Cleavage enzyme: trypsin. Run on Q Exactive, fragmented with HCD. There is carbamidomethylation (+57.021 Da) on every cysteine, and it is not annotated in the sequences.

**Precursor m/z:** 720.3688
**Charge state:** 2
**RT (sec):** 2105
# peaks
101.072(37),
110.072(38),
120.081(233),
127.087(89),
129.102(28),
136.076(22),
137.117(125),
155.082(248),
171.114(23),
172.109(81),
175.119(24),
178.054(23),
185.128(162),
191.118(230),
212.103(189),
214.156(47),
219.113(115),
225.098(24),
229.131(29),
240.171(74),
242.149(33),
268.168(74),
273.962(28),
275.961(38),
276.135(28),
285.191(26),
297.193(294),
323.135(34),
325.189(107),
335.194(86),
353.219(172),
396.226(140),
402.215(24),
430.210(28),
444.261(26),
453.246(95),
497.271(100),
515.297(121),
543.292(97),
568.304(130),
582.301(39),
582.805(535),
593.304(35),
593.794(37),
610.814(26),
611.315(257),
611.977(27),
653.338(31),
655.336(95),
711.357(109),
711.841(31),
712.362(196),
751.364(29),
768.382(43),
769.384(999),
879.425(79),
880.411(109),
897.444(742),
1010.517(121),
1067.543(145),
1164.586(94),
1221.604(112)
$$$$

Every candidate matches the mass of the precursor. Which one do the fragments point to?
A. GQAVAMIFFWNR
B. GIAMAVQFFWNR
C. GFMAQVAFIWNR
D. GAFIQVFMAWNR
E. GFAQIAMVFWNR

B
The matched b and y ions number 2 for A, 7 for B, 2 for C, 4 for D and 4 for E.

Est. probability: 99%
Identified fragments:
ion	m/z
y1	175.12
y5	769.38
y6	897.44
y8	1067.54
b2	171.11
b3	242.15
b6	543.29
y6-NH3	880.41
b7-H2O	653.34
a3	214.16
prec-H2O++	711.36
prec-NH3++	711.84
int. MAVQ	430.21
immonium Q	101.07
immonium F	120.08